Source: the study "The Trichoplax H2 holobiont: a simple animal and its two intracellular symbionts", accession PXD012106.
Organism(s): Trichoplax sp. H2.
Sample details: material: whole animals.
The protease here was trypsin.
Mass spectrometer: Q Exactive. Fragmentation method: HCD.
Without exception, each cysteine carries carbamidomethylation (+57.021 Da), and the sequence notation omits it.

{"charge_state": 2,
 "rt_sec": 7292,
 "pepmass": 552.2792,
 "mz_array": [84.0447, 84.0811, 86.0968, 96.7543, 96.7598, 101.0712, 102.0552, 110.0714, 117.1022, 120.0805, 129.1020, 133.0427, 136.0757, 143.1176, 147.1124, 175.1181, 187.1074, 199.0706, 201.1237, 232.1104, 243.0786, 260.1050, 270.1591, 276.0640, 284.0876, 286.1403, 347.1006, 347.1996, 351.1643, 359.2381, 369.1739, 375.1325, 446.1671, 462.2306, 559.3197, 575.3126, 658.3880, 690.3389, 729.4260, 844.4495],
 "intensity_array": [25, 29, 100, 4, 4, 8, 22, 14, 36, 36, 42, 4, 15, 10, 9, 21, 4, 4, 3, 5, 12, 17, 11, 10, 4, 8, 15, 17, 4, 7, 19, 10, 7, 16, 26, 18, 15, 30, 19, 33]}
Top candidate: VCDAVAELAR (prob. 99%)
Elemental formula: C45H78N14O16S; Monoisotopic mass: 1102.5441 Da; Intensity explained: 48%; Bond coverage: 6 of 9; From protein: TOG domain-containing protein (TRIADDRAFT_51271, B3RI53); Protein positions: 103-112
Ion assignments: y_1 (175.1181) | y_3 (359.2381) | y_5 (559.3197) | y_6 (658.3880) | y_7 (729.4260) | y_8 (844.4495) | b_2 (260.1050) | b_3 (375.1325) | b_4 (446.1671) | a_2 (232.1104) | internal-DAV (286.1403) | internal-CDA (347.1006) | imm(E-H2O) (84.0447) | imm(L/I) (86.0968) | imm(E) (102.0552) | imm(C(cam)) (133.0427)